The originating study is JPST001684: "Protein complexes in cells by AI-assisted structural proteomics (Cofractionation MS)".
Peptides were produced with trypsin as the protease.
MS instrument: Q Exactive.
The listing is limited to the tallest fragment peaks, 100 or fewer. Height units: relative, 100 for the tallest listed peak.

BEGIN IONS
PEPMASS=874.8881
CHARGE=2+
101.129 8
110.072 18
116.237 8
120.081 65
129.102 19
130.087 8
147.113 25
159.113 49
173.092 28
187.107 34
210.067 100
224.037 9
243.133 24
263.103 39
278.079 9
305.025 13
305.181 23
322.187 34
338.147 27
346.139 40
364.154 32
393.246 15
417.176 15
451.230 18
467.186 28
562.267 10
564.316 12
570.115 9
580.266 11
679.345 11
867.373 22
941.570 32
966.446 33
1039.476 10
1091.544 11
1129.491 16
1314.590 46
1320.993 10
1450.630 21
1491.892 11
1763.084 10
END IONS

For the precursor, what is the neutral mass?
Mass (neutral) 1747.762 Da, computed as (m/z − 1.00728) × 2.

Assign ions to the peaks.
147.113: y1
393.246: y3
867.373: y7
966.446: y8
1129.491: y9
1314.590: y11
263.103: b2
364.154: b3
129.102: y1-H2O
130.087: y1-NH3
346.139: b3-H2O
417.176: b4-H2O
120.081: imm. F

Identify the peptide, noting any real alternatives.
  FDTAGQYVEDDDFVK - almost certain, 99%